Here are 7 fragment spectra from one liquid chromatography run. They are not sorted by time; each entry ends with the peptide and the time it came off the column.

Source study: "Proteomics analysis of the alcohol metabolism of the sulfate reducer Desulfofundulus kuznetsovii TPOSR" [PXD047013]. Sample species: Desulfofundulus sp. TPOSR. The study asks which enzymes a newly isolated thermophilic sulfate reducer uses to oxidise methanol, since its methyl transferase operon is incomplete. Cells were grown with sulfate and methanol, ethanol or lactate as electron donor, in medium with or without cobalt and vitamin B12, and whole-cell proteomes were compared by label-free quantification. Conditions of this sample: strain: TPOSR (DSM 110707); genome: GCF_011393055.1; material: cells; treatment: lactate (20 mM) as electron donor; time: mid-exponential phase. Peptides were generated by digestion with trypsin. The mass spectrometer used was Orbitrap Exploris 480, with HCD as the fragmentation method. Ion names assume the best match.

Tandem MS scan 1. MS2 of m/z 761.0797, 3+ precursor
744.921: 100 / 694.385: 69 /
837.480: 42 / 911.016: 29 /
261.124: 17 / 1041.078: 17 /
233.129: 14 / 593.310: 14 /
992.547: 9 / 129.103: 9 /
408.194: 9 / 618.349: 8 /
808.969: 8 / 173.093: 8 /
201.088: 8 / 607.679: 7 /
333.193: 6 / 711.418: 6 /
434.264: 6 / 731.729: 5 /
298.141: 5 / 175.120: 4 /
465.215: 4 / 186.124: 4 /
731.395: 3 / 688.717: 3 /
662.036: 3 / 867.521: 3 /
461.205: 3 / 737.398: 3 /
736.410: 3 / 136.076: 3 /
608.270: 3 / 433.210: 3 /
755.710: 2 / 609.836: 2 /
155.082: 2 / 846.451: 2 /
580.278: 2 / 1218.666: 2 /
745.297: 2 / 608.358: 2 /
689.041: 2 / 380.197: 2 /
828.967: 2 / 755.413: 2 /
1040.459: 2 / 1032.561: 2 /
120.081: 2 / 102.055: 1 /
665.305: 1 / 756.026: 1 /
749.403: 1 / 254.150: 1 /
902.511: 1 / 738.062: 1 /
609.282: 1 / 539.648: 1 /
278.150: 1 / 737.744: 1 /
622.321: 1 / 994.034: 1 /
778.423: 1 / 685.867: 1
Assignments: y1 +R = 175.120 | y6 = 711.418 | y7 +R = 867.521 | y7 2+ = 434.264 | y11 2+ = 618.349 | y14 2+ +PGV = 744.921 | y15 2+ +K = 808.969 | y16 2+ +G = 837.480 | y17 2+ +F = 911.016 | y18 2+ +Y = 992.547 | y18 3+ = 662.036 | y19 2+ +P = 1041.078 | y20 3+ +E = 737.398 | b2 +AE = 201.088 | b3 +P = 298.141 | b4 +Y = 461.205 | b5 +F = 608.270 | y6-NH3 = 694.385 | y11-NH3 = 1218.666 | y11-NH3 2+ = 609.836 | y14-NH3 2+ = 736.410 | y16-NH3 2+ = 828.967 | y19-NH3 2+ = 1032.561 | a2 = 173.093 | a4 = 433.210 | a5 = 580.278 | int. PG = 155.082 | int. GK = 186.124 | int. PY-CO = 233.129 | int. PGV = 254.150 | int. PY = 261.124 | int. FGK = 333.193 | int. PYF = 408.194 | int. PYFG = 465.215 | int. PYFGK = 593.310 | immonium E = 102.055 | immonium F = 120.081 | immonium Y = 136.076
Top hit: AEPYFGKPGVPGVDRPPTQLR, confident, 99%
Eluted at 31.4 min

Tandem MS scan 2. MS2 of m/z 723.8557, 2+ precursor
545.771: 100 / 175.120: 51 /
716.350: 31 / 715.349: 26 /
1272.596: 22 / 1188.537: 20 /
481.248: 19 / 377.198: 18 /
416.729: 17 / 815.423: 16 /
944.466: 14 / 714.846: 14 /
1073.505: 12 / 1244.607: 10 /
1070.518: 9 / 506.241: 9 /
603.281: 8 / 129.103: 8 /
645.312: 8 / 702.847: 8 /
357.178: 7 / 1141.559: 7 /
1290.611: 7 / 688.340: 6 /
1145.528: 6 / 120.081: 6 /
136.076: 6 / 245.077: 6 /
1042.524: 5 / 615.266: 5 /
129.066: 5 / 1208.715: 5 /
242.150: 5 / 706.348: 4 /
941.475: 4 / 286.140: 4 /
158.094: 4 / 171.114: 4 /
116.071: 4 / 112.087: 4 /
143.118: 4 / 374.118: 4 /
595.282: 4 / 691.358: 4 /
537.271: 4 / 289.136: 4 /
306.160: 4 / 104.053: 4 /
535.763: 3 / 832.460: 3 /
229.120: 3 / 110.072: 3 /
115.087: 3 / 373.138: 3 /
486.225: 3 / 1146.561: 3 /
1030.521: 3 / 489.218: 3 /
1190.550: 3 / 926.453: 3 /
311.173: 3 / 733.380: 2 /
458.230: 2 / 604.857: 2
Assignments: y1 +R = 175.120 | y2 +M = 306.160 | y3 +A = 377.198 | y4 +E = 506.241 | y6 +AR = 733.380 | y7 2+ +V = 416.729 | y8 2+ +E = 481.248 | y9 2+ +E = 545.771 | y10 2+ +D = 603.281 | y12 2+ +GI = 688.340 | b2 +AG = 129.066 | b3 +I = 242.150 | b4 +D = 357.178 | b5 +E = 486.225 | b6 +E = 615.266 | b9 +VAR = 941.475 | b10 +E = 1070.518 | b10 2+ = 535.763 | b11 +A = 1141.559 | b12 +M = 1272.596 | y1-NH3 = 158.094 | y2-NH3 = 289.136 | y4-NH3 = 489.218 | y5-NH3 = 645.312 | y6-NH3 = 716.350 | y7-NH3 = 815.423 | y8-NH3 = 944.466 | y9-NH3 = 1073.505 | y10-NH3 = 1188.537 | a5 = 458.230 | a10 = 1042.524 | a12 = 1244.607 | p-H2O 2+ = 714.846 | p-NH3 2+ = 715.349 | int. GI-CO = 143.118 | int. GI = 171.114 | int. ID = 229.120 | int. DE = 245.077 | int. GID = 286.140 | immonium M = 104.053 | immonium R-NH3 = 112.087
Top hit: AGIDEEVAREAMR, confident, 99%
Eluted at 43.2 min

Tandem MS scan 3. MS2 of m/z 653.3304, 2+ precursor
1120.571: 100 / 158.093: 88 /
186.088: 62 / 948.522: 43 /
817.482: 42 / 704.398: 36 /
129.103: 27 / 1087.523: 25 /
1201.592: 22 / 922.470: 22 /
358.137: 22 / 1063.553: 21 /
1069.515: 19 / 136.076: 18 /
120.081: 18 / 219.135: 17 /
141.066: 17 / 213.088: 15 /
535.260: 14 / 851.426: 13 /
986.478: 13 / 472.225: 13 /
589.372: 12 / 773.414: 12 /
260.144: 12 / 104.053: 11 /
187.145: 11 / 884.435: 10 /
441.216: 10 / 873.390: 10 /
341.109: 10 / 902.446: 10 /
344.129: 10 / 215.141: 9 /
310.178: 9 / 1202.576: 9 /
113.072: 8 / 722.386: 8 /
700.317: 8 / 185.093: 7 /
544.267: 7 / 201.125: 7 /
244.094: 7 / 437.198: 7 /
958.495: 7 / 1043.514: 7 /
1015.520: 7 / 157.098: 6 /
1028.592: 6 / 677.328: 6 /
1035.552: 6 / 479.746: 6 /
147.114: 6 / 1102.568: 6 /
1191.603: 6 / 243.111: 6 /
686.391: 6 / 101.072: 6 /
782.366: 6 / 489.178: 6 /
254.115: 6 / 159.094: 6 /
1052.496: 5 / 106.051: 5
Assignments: y1 +S = 106.051 | y2 +L = 219.135 | y5 +RLT = 589.372 | y6 +D = 704.398 | y7 +I = 817.482 | y8 +M = 948.522 | y9 +D = 1063.553 | y10 +G = 1120.571 | y11 +A = 1191.603 | b2 +NA = 186.088 | b3 +G = 243.111 | b4 +D = 358.137 | b5 +M = 489.178 | b8 +IDR = 873.390 | b8 2+ = 437.198 | b9 +L = 986.478 | b10 +T = 1087.523 | b10 2+ = 544.267 | y2-H2O = 201.125 | y6-H2O = 686.391 | y10-H2O = 1102.568 | b4-NH3 = 341.109 | b10-H2O = 1069.515 | b10-H2O 2+ = 535.260 | a2 = 158.093 | int. LT-CO = 187.145 | int. LT = 215.141 | int. AGD = 244.094 | immonium M = 104.053 | a2 iso1 = 159.094
Top hit: NAGDMIDRLTLS, confident, 99%
Eluted at 32.8 min

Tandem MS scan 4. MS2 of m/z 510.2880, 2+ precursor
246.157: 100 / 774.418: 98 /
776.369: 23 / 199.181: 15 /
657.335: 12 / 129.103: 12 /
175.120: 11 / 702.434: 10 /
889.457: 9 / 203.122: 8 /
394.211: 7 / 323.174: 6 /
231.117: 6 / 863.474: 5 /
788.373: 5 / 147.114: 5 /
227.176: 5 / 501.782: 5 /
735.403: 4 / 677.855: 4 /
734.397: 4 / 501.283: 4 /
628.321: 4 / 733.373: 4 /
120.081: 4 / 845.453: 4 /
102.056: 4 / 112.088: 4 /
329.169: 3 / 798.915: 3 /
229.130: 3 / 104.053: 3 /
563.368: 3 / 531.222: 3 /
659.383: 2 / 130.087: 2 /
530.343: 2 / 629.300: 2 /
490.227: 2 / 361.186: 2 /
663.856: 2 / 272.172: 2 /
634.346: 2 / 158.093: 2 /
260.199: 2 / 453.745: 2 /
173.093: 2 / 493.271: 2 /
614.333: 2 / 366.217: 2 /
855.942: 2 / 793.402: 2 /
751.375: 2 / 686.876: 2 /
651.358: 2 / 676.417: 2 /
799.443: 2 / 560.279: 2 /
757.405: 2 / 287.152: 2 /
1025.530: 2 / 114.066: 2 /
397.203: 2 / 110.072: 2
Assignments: y1 +R = 175.120 | y2 +A = 246.157 | y3 +D = 361.186 | y4 +E = 490.227 | y6 +FR = 793.402 | y6 2+ = 397.203 | y7 2+ +I = 453.745 | b2 +II = 227.176 | b4 +FR = 530.343 | b5 +E = 659.383 | b6 +D = 774.418 | b7 +A = 845.453 | y1-NH3 = 158.093 | y2-NH3 = 229.130 | y5-H2O = 628.321 | y5-NH3 = 629.300 | y6-NH3 = 776.369 | y7-NH3 = 889.457 | a2 = 199.181 | p-H2O 2+ = 501.283 | immonium E = 102.056 | immonium R-NH3 = 112.088 | immonium F = 120.081 | p-H2O 2+ iso1 = 501.782
Top hit: IIFREDAR, confident, 99%
Eluted at 17.7 min

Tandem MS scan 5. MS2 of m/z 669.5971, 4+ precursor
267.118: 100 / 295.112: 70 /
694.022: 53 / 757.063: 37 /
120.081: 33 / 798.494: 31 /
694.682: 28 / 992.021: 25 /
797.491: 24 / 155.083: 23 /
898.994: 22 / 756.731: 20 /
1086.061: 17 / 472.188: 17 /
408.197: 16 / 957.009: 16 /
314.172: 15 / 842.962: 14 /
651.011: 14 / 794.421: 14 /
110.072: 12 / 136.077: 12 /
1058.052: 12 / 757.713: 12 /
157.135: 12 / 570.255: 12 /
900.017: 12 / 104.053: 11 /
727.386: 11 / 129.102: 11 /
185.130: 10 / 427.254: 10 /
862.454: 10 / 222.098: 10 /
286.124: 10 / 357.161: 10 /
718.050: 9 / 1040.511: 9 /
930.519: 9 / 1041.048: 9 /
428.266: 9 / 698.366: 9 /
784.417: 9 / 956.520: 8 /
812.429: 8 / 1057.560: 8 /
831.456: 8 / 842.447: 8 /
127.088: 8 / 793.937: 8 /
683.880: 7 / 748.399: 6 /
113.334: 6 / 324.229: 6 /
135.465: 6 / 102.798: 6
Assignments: y5 = 570.255 | y13 2+ = 793.937 | y14 2+ +P = 842.447 | y15 2+ +L = 898.994 | y16 2+ +D = 956.520 | y17 2+ +A = 992.021 | y18 2+ +M = 1057.560 | y19 2+ +G = 1086.061 | y20 3+ +P = 756.731 | y21 3+ +L = 794.421 | b2 +MY = 295.112 | b3 +L = 408.197 | b19 3+ = 748.399 | a2 = 267.118 | int. PG-CO = 127.088 | int. PG = 155.083 | int. PGM = 286.124 | int. LPL = 324.229 | int. PGMA = 357.161 | int. PGMAD = 472.188 | immonium M = 104.053 | immonium H = 110.072 | immonium Y = 136.077 | y20 3+ iso1 = 757.063
Top hit: MYLPGMADLPLRWPITHIHDEVA, confident, 99%
Eluted at 43.7 min

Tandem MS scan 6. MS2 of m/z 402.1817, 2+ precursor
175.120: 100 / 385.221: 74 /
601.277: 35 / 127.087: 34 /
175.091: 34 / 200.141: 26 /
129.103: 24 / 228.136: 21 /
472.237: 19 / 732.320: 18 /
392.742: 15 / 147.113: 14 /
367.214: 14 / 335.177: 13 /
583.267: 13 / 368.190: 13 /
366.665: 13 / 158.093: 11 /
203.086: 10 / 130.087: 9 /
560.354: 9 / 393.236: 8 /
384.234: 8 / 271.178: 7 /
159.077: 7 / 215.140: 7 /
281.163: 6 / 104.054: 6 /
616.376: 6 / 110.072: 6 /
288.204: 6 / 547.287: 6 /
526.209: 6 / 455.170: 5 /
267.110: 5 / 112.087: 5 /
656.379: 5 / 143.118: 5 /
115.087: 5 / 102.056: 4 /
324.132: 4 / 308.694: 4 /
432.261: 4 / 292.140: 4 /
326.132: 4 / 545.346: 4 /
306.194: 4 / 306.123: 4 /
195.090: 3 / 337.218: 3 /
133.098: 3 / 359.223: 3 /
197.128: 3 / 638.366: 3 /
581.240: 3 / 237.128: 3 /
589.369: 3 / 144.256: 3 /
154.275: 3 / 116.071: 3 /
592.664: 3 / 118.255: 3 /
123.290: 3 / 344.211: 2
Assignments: y1 +K = 147.113 | y3 +GM = 335.177 | y4 +H = 472.237 | y5 +E = 601.277 | y6 +M = 732.320 | y6 2+ = 366.665 | b2 +AM = 203.086 | b5 +EHG = 526.209 | y1-H2O = 129.103 | y1-NH3 = 130.087 | y5-H2O = 583.267 | y5-H2O 2+ = 292.140 | a2 = 175.091 | int. EHG-H2O = 306.123 | int. EHG = 324.132 | int. HGM = 326.132 | int. MEHG = 455.170 | immonium E = 102.056 | immonium M = 104.054 | immonium H = 110.072
Top hit: AMEHGMK, confident, 99%
Eluted at 7.5 min

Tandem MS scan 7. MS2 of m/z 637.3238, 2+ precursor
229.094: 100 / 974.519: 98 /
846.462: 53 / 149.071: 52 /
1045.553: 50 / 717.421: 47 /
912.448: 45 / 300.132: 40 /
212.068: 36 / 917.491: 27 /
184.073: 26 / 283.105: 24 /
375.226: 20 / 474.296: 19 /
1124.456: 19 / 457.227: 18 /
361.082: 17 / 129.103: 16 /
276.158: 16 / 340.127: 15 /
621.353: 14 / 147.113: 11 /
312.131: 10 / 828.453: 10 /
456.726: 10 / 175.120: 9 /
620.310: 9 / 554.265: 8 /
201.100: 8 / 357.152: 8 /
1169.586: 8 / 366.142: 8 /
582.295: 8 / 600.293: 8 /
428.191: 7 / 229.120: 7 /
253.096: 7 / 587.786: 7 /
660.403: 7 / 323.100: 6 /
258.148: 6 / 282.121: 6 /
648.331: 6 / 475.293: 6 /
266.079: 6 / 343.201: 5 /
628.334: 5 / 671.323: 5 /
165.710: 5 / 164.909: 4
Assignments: y1 +K = 147.113 | y2 +E = 276.158 | y3 +V = 375.226 | y4 +V = 474.296 | y6 +SV = 660.403 | y7 +G = 717.421 | y8 +E = 846.462 | y9 +A = 917.491 | y10 +G = 974.519 | y11 +A = 1045.553 | b2 +NN = 229.094 | b3 +A = 300.132 | b4 +G = 357.152 | b5 +A = 428.191 | y1-H2O = 129.103 | y2-H2O = 258.148 | y8-H2O = 828.453 | b2-NH3 = 212.068 | b3-H2O = 282.121 | b3-NH3 = 283.105 | b4-NH3 = 340.127 | a2 = 201.100 | int. VE = 229.120 | int. GSVV = 343.201
Top hit: NNAGAEGSVVVEK, confident, 99%
Eluted at 12.2 min